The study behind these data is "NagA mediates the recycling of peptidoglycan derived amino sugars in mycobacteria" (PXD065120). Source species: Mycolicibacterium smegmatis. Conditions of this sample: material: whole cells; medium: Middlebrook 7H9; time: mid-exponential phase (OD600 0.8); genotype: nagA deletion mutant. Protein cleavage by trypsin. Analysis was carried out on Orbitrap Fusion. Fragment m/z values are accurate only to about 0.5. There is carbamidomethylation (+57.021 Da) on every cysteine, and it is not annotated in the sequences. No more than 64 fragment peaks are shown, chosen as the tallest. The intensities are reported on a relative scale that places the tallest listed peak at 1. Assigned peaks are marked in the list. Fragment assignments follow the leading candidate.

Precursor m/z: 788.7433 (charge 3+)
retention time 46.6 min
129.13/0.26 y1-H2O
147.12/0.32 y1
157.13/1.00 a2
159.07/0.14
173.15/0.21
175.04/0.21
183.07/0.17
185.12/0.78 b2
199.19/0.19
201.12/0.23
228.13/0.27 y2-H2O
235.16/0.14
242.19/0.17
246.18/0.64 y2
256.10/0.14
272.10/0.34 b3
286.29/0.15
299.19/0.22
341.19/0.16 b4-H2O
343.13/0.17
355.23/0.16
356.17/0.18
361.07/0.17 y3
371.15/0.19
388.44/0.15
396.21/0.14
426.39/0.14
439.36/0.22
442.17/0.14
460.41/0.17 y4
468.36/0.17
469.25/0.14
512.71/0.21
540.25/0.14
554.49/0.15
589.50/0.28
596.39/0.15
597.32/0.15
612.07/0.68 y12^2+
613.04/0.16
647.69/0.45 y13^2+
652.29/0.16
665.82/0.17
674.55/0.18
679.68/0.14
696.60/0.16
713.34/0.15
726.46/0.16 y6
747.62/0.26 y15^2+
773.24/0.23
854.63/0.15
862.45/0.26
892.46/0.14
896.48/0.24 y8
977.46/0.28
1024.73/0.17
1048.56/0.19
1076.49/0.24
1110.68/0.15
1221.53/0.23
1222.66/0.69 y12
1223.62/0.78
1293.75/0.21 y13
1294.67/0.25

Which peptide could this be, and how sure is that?
1) ALSSAGNGNVTVAPTGAGIHEVDVK (very high, 99%)